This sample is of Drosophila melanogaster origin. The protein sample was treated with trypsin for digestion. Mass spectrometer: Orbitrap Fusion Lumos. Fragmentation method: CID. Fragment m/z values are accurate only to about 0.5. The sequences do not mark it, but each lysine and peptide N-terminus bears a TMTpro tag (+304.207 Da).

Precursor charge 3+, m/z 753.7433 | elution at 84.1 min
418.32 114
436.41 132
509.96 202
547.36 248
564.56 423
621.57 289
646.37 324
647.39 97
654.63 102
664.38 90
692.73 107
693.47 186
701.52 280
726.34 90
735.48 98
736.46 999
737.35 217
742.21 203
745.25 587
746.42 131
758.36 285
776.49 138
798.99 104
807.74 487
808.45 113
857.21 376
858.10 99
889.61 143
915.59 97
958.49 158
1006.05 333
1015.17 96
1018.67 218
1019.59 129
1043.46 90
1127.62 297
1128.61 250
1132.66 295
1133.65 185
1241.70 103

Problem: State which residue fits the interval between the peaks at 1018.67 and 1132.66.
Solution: The gap comes to 113.99. The residue that fits is asparagine (N), residue mass 114.04.

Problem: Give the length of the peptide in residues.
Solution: 19 residues long.

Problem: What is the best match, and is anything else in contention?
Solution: IVGDSLENPDGLVVDSIGR (prob. 99%)

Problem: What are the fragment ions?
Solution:
418.32,b(1)
509.96,b(7)^2+
547.36,y(5)
564.56,y(11)^2+
621.57,y(12)^2+
646.37,y(6)
647.39,y(6) iso1
701.52,b(11)^2+
776.49,b(5)
807.74,b(13)^2+
857.21,b(14)^2+
889.61,b(6)
915.59,y(9)
1018.67,b(7)
1019.59,b(7) iso1
1127.62,y(11)
1128.61,y(11) iso1
1132.66,b(8)
1133.65,b(8) iso1
1241.70,y(12)